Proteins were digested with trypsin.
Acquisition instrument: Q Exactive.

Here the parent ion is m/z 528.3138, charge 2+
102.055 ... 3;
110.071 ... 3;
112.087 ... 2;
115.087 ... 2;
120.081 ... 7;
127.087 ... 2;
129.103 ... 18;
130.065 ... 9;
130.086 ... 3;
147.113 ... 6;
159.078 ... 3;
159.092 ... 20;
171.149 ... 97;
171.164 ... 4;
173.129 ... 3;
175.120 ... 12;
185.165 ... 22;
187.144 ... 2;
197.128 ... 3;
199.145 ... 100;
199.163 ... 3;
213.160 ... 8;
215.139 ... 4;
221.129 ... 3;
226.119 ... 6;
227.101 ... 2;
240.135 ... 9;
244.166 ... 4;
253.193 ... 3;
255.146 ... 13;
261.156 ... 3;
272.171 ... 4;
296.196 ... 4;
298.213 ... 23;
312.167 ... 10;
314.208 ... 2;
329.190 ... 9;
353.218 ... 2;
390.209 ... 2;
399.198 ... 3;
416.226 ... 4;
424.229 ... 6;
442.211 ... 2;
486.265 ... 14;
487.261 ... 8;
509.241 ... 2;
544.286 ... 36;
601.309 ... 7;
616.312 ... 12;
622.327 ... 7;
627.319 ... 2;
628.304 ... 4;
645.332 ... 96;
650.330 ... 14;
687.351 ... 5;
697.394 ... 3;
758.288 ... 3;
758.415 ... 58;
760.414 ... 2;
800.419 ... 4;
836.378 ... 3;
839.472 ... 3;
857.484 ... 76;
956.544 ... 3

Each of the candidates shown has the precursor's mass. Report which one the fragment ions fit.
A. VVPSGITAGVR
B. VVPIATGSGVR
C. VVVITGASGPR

Option C. Matched b and y ion counts: 5 for A, 5 for B and 12 for C.

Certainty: confident, 99%
Marked peaks: 112.087 (imm. R-NH3), 159.078 (TG internal), 171.149 (a2+), 175.120 (y1+), 185.165 (VI-CO internal), 187.144 (IT-CO internal), 197.128 (IT-H2O internal), 199.145 (b2+), 213.160 (VI internal), 215.139 (IT internal), 255.146 (y2-NH3+), 272.171 (y2+), 296.196 (VIT-H2O internal), 298.213 (b3+), 312.167 (y3-NH3+), 314.208 (VIT internal), 329.190 (y3+), 399.198 (y4-NH3+), 416.226 (y4+), 487.261 (y5+), 544.286 (y6+), 627.319 (y7-H2O+), 628.304 (y7-NH3+), 645.332 (y7+), 758.415 (y8+), 839.472 (y9-H2O+), 857.484 (y9+), 956.544 (y10+)